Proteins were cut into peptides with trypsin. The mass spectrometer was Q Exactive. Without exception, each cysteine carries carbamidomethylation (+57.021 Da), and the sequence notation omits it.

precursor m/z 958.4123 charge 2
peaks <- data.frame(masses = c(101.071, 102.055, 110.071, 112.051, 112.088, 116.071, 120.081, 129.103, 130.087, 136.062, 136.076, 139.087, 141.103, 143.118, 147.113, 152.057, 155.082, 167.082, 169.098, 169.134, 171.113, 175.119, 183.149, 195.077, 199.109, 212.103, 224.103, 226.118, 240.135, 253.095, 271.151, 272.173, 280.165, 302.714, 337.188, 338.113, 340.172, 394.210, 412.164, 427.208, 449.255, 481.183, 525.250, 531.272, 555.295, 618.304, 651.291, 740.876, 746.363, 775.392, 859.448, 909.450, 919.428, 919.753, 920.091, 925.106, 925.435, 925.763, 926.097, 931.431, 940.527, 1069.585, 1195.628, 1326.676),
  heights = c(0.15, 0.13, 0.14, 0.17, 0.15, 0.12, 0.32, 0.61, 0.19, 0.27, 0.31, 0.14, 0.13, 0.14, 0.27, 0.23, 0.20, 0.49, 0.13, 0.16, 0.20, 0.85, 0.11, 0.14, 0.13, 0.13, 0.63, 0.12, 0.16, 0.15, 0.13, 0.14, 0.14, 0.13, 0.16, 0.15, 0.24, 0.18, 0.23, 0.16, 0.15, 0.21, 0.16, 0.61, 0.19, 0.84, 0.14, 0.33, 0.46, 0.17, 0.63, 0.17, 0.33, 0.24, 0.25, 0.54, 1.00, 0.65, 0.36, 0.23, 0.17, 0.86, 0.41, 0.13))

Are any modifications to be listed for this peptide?
Yes, the following: phosphorylation on S3 and phosphorylation on S8.

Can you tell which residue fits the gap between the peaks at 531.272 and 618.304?
The gap equals 87.032 and corresponds to serine (S), which has a residue mass of 87.032.

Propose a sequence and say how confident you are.
AVS(+79.97)PGMGS(+79.97)PILQSPMQR 99%

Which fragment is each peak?
101.071 -> Imm-Q; 112.088 -> Imm-R-NH3; 143.118 -> a_2+; 171.113 -> b_2+; 175.119 -> y_1+; 240.135 -> b_3-H3PO4+; 337.188 -> b_4-H3PO4+; 338.113 -> b_3+; 394.210 -> b_5-H3PO4+; 525.250 -> b_6-H3PO4+; 531.272 -> y_4+; 618.304 -> y_5+; 740.876 -> y_14-H3PO4++; 746.363 -> y_6+; 859.448 -> y_7+; 1069.585 -> y_9+; 1195.628 -> y_11-H3PO4+; 1326.676 -> y_12-H3PO4+

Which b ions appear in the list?
b2 and b3.